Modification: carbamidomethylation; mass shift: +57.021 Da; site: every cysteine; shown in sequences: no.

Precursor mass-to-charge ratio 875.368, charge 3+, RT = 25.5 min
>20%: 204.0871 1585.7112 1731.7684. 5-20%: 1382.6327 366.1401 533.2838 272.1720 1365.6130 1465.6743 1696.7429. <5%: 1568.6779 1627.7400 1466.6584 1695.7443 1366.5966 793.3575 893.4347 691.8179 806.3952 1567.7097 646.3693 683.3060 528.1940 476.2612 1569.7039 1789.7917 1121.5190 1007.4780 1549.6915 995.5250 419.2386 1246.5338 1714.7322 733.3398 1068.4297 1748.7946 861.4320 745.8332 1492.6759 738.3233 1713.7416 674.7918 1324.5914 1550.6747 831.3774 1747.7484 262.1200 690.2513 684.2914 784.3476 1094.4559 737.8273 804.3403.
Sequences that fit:
  FNNNSCLGGFPR, carrying an N-glycan of composition HexNAc3Hex3Fuc1 (+1241.454 Da) at an undetermined site	90%
Observed mass: 2623.082 Da
Annotated peaks: {"272.1720": "y_2", "419.2386": "y_3", "476.2612": "y_4", "533.2838": "y_5", "646.3693": "y_6", "806.3952": "y_7", "893.4347": "y_8", "1007.4780": "y_9", "1121.5190": "y_10", "262.1200": "b_2", "1094.4559": "b_10-NH3", "204.0871": "HexNAc", "366.1401": "HexHexNAc", "528.1940": "Hex2HexNAc", "691.8179": "Y0^2", "793.3575": "Y1^2", "1382.6327": "Y0", "1585.7112": "Y1", "1731.7684": "Y1+Fuc"}

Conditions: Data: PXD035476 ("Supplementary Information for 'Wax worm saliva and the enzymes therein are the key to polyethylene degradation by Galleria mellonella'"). Sample organism: Galleria mellonella. Conditions of this sample: material: saliva; time: larva; medium: beeswax. The enzyme used for digestion was trypsin. Mass spectrometer: Q Exactive HF.